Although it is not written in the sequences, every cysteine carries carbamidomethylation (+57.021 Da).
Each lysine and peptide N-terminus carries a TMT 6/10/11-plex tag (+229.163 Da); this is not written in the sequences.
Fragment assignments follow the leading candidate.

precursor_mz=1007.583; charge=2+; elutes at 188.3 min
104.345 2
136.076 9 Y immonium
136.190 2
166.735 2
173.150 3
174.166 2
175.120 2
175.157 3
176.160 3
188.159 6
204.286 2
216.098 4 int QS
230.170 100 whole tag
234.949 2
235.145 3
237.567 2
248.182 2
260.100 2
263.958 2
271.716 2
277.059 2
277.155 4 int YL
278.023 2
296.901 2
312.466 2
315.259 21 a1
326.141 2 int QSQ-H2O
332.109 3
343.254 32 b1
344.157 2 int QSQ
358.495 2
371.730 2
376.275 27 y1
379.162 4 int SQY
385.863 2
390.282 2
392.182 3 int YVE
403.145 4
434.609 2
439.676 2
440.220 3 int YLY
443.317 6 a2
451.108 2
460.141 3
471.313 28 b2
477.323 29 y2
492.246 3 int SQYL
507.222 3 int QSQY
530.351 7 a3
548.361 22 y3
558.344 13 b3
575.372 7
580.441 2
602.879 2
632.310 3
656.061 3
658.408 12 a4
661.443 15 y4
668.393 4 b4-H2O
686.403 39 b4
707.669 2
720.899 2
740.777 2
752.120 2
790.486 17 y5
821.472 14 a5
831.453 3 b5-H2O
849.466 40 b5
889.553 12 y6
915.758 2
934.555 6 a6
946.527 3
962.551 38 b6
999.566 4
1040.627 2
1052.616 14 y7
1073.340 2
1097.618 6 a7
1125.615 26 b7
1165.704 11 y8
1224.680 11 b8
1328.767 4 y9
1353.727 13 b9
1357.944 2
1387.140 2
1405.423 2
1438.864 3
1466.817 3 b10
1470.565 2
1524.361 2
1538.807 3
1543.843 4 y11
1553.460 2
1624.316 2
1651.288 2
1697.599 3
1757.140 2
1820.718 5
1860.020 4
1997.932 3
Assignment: LQSQYLYVELATK
Match confidence: 0.99
Alternatives: none in contention
Formula: C88[13C]8H154N18[15N]2O26
Calculated monoisotopic mass: 2013.1552 Da
Share of listed intensity explained: 79%
Backbone bonds with an ion: 12 of 12
Protein match: Nebulin (Neb, A0A571BF58)
Protein's organism: Mus musculus
Precursor neutral mass: 2013.151 Da

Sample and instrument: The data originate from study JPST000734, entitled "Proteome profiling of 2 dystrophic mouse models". Derived from Mus musculus. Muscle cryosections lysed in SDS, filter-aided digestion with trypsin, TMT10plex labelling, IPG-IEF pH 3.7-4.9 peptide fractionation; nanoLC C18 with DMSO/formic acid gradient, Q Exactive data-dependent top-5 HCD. Sample conditions: strain: C57BL/6 background; material: tibialis anterior muscle; health: mixed: healthy and Duchenne muscular dystrophy models; time: 16 weeks of age; multiplexed genotypes: wild type, mdx, mdx52 (3 mice each). The protein sample was treated with trypsin for digestion. Fragment spectra were generated by HCD and measured on Q Exactive.